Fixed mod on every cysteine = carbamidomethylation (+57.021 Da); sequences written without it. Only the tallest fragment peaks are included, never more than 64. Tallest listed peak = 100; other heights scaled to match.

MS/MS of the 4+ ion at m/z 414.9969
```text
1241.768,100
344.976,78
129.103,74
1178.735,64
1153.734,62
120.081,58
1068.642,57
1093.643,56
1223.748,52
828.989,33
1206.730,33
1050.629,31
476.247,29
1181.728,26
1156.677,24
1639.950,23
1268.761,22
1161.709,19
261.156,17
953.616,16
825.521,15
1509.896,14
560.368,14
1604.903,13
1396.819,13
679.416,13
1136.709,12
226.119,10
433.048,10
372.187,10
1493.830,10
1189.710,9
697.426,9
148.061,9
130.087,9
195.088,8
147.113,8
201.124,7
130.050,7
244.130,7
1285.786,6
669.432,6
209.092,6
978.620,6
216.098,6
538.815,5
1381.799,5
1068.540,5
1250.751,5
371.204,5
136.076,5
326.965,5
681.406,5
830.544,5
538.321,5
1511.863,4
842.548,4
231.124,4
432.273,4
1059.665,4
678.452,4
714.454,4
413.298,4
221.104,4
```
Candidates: {"FKRKHKKDISQNK": 0.99}
Molecular formula: C73H125N25O19 | Share of listed intensity explained: 48% | Bonds covered: 12 of 12 | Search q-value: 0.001 | Stretches of unproven order: none
Explained peaks: y(1) +K 147.113 | y(2) +N 261.156 | y(4) +SQ 476.247 | y(11) 1381.799 | y(12) +K 1509.896 | b(3) +FKR 432.273 | b(4) +K 560.368 | b(5) +H 697.426 | b(6) +K 825.521 | b(7) +K 953.616 | b(8) +D 1068.642 | b(9) +I 1181.728 | b(10) +S 1268.761 | b(11) +Q 1396.819 | y(1)-H2O 129.103 | y(1)-NH3 130.087 | y(2)-NH3 244.130 | y(3)-H2O 371.204 | y(3)-NH3 372.187 | b(5)-H2O 679.416 | b(8)-H2O 1050.629 | b(10)-H2O 1250.751 | b(12)-NH3 1493.830 | a(5) 669.432 | a(9) 1153.734 | prec^2 828.989 | internal KRK 413.298 | immonium F 120.081

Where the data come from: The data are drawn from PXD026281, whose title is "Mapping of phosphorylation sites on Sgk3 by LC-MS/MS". The sample analysed here came from Homo sapiens. The study maps phosphorylation sites on recombinant human Sgk3 kinase purified from two expression hosts, insect Sf9 cells and human HEK 293T cells, to check stimulation loop, turn motif and hydrophobic motif phosphorylation. Each purified protein was digested with GluC and analysed by LC-MS/MS. Conditions of this sample: strain: HEK 293T cells (expression host); material: purified recombinant Sgk3 protein; extract: GluC digest. The protein sample was treated with Glu-C for digestion. What were the spectra measured on? Q Exactive. Processing: isotope clusters collapsed and converted to charge 1; other peaks left as measured.